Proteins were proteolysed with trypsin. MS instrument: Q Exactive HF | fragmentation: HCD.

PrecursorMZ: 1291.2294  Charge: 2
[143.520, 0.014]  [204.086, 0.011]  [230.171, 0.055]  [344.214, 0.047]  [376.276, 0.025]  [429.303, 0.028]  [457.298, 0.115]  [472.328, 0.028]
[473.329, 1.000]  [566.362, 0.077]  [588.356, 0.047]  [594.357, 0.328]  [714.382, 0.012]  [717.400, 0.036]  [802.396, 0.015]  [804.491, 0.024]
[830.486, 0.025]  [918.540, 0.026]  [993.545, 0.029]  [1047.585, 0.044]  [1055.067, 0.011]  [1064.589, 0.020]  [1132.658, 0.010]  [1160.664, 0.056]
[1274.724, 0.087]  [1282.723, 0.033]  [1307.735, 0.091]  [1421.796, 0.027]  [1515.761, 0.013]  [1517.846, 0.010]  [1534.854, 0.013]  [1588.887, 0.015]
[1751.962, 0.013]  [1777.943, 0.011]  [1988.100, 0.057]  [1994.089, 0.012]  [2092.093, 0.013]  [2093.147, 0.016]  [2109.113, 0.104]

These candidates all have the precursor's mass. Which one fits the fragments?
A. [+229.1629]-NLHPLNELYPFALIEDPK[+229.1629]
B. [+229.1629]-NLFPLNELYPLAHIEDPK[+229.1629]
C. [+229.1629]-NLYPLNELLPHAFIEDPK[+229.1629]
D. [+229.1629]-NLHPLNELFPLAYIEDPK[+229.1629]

Choose D, [+229.1629]-NLHPLNELFPLAYIEDPK[+229.1629]. Matching b and y ions: 20 for A, 11 for B, 12 for C and 26 for D.

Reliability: 0.99
Interpreted peaks: intact tag (230.171); b(1) (344.214); y(1) (376.276); a(2) (429.303); b(2) (457.298); y(2) (473.329); a(3) (566.362); y(3) (588.356); b(3) (594.357); PLNELF internal (714.382); y(4) (717.400); b(5) (804.491); y(5) (830.486); b(6) (918.540); y(6) (993.545); b(7) (1047.585); b(16)++ (1055.067); y(7) (1064.589); b(8) (1160.664); y(9) (1274.724); parent-NH3++ (1282.723); b(9) (1307.735); y(10) (1421.796); b(11) (1517.846); y(11) (1534.854); b(12) (1588.887); b(13) (1751.962); y(13) (1777.943); y(15) (1988.100); b(15) (1994.089); b(16)-NH3 (2092.093); b(16) (2109.113)